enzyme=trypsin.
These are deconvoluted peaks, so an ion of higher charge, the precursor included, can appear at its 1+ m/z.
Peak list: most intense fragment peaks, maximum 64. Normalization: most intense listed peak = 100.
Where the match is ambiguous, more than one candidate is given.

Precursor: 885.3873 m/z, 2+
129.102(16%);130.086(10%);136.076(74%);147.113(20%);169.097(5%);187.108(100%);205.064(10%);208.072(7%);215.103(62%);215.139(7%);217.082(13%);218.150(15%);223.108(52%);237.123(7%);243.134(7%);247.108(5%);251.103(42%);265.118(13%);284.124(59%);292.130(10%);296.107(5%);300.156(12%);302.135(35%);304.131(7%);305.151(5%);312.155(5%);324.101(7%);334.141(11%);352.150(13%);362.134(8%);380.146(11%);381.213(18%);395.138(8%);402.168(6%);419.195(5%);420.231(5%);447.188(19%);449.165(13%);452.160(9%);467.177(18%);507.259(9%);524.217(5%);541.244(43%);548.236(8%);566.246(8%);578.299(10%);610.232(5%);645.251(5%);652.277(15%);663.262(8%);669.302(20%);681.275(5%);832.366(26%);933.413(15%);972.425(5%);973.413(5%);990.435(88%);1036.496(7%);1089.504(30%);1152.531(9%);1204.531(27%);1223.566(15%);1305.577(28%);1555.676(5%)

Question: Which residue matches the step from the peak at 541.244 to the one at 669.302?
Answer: Observed 128.058, residue mass 128.059, matched to glutamine (Q).

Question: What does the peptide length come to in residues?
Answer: It has 15 residues.

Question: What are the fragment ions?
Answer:
m/z 187.11: a2
m/z 990.44: y8
m/z 136.08: immonium Y
m/z 215.10: b2
m/z 284.12: b3-H2O
m/z 223.11: internal SY-CO
m/z 541.24: y4
m/z 251.10: internal SY
m/z 302.14: b3
m/z 1089.50: y9
m/z 1305.58: y11
m/z 1204.53: y10
m/z 832.37: y6
m/z 147.11: y1
m/z 669.30: y5
m/z 447.19: b4-H2O
m/z 467.18: internal SYTD
m/z 381.21: y3
m/z 129.10: y1-H2O
m/z 933.41: y7
m/z 652.28: y5-NH3
m/z 218.15: y2
m/z 265.12: internal YT
m/z 352.15: internal SYT
m/z 217.08: internal TD
m/z 334.14: internal SYT-H2O
m/z 380.15: internal YTD
m/z 130.09: y1-NH3
m/z 292.13: internal YQ
m/z 452.16: internal YQC[+57.0215]
m/z 395.14: internal C[+57.0215]YA
m/z 548.24: b5-H2O
m/z 566.25: b5
m/z 362.13: internal YTD-H2O
m/z 663.26: b6-H2O
m/z 237.12: internal YT-CO
m/z 324.10: internal C[+57.0215]Y
m/z 1555.68: y13
m/z 972.43: y8-H2O
m/z 973.41: y8-NH3
m/z 296.11: internal C[+57.0215]Y-CO
m/z 681.28: b6
m/z 247.11: internal YT-H2O
m/z 524.22: y4-NH3

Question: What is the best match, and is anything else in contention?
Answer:
- DVSYTDVGTYQC[+57.0215]YAK (99%)

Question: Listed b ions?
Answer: b2, b3, b5 and b6.

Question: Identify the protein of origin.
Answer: Hemolin (LOC118275568, A0A9R0DWQ6, Spodoptera frugiperda), residues 483 to 497 (not unique: other genes encoding it, 2).